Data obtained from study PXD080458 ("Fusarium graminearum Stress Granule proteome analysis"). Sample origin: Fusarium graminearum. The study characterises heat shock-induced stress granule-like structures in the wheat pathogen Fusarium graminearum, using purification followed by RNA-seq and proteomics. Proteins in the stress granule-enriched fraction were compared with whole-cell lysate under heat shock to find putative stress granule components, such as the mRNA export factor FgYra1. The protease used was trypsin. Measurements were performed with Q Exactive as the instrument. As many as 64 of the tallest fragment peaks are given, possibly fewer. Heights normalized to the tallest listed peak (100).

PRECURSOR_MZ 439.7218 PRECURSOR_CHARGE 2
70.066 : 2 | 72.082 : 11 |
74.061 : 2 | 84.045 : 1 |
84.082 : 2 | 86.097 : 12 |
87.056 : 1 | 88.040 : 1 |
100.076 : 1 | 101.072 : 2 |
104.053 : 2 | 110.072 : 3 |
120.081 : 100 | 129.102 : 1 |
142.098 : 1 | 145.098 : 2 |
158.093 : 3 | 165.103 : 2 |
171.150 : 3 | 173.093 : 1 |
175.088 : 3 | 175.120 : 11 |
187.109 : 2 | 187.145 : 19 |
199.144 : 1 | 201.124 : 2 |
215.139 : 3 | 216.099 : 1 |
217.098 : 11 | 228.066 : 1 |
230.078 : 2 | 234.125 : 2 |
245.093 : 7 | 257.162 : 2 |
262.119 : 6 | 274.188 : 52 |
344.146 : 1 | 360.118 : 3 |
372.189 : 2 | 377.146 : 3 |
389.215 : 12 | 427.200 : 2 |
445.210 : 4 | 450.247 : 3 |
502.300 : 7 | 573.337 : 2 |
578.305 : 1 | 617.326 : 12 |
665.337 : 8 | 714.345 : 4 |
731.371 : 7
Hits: {"FNDIDVR": "near certain, 99%"}
Mods: none
Molecular formula: C38H59N11O13
Theoretical neutral mass: 877.4294 Da
Error: -0.4 ppm
Matched intensity: 75%
Bonds covered: 6 of 6
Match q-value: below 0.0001
Precursor neutral mass: 877.429 Da
Order not fixed by the main ion series: none
What each peak is:
70.066 : 2 "unknown" | 72.082 : 11 "Imm-V" |
74.061 : 2 "unknown" | 84.045 : 1 "unknown" |
84.082 : 2 "unknown" | 86.097 : 12 "Imm-L/I" |
87.056 : 1 "Imm-N" | 88.040 : 1 "Imm-D" |
100.076 : 1 "unknown" | 101.072 : 2 "unknown" |
104.053 : 2 "unknown" | 110.072 : 3 "unknown" |
120.081 : 100 "Imm-F" | 129.102 : 1 "unknown" |
142.098 : 1 "unknown" | 145.098 : 2 "unknown" |
158.093 : 3 "y1-NH3+" | 165.103 : 2 "unknown" |
171.150 : 3 "unknown" | 173.093 : 1 "unknown" |
175.088 : 3 "unknown" | 175.120 : 11 "y1+" |
187.109 : 2 "unknown" | 187.145 : 19 "unknown" |
199.144 : 1 "unknown" | 201.124 : 2 "unknown" |
215.139 : 3 "unknown" | 216.099 : 1 "unknown" |
217.098 : 11 "unknown" | 228.066 : 1 "unknown" |
230.078 : 2 "internal-ND" | 234.125 : 2 "a2+" |
245.093 : 7 "b2-NH3+" | 257.162 : 2 "y2-NH3+" |
262.119 : 6 "b2+" | 274.188 : 52 "y2+" |
344.146 : 1 "internal-DID" | 360.118 : 3 "b3-NH3+" |
372.189 : 2 "y3-NH3+" | 377.146 : 3 "b3+" |
389.215 : 12 "y3+" | 427.200 : 2 "unknown" |
445.210 : 4 "unknown" | 450.247 : 3 "unknown" |
502.300 : 7 "y4+" | 573.337 : 2 "unknown" |
578.305 : 1 "unknown" | 617.326 : 12 "y5+" |
665.337 : 8 "unknown" | 714.345 : 4 "y6-NH3+" |
731.371 : 7 "y6+"